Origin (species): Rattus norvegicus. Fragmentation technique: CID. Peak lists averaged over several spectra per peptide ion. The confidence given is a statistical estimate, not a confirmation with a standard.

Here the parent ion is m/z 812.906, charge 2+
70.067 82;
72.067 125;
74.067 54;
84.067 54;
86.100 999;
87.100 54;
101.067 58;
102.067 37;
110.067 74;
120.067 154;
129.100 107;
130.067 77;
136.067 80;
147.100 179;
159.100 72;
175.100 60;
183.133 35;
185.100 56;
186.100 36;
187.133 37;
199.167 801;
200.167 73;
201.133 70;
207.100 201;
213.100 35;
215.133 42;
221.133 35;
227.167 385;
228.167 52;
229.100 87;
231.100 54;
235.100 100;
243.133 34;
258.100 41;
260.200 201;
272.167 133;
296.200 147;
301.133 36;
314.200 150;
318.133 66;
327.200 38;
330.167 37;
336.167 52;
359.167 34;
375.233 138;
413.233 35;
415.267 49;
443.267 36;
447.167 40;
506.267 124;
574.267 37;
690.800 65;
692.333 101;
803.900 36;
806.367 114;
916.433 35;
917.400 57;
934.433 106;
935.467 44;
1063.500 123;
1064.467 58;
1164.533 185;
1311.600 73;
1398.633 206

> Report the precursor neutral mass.
By the relation M = (m/z − 1.00728) × 2, M is 1623.797 Da.

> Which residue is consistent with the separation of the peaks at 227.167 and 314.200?
Here the gap is 87.033, a match for serine (S) with its residue mass of 87.032.

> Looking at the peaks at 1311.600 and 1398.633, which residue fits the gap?
Peak-to-peak difference 87.033; matches serine (S), residue mass 87.032.

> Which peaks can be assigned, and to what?
y2 +LK 260.20; y3 +D 375.23; y4 +M 506.27; y5 +W 692.33; y6 +N 806.37; y7 +Q 934.43; y8 +E 1063.50; y9 +T 1164.53; y10 +F 1311.60; y11 +S 1398.63; b2 +LL 227.17; b3 +S 314.20; y1-H2O 129.10; y7-NH3 917.40; y9-NH3²⁺ 574.27; y11-H2O²⁺ 690.80; b3-H2O 296.20; b4-H2O 443.27; b8-NH3 916.43; p-H2O²⁺ 803.90; b2 isotope 228.17

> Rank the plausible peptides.
LLSFTEQNWMDLK, probability 0.99

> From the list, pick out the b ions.
b2 and b3.

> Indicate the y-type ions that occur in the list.
y2, y3, y4, y5, y6, y7, y8, y9, y10 and y11.

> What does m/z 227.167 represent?
That's b2 at m/z 227.167, in other words the first 2 residues (LL), charge 1+.